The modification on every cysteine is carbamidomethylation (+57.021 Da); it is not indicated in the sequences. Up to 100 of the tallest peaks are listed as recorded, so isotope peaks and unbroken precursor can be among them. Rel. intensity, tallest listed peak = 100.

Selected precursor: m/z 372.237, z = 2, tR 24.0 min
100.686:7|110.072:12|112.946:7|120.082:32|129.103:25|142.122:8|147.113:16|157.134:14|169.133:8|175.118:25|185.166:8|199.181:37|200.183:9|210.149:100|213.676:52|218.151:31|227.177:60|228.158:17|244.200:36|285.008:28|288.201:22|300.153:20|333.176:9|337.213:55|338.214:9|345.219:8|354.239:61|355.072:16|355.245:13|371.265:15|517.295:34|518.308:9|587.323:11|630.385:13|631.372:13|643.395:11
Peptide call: ILALDAK
ID confidence: fairly confident
Mods: none
Elemental formula: C34H62N8O10
Calculated monoisotopic mass: 742.4589 Da
Backbone bonds with an ion: 5 of 6
Organism: Mycobacterium tuberculosis
Measured neutral mass: 742.459 Da
Order not fixed by the main ion series: A3-L4
Identified fragments:
- 129.103: y1-H2O
- 147.113: y1
- 199.181: a2
- 200.183: a2 13C
- 218.151: y2
- 227.177: b2
- 333.176: y3
- 517.295: y5
- 630.385: y6

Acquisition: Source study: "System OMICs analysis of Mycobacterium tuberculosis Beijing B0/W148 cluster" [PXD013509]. The sample originates from Mycobacterium tuberculosis. Experimental condition: material: cells; medium: Middlebrook 7H9 with OADC; extract: whole-cell lysate, in-gel trypsin digest. Protease used: trypsin. What were the spectra measured on? Q Exactive.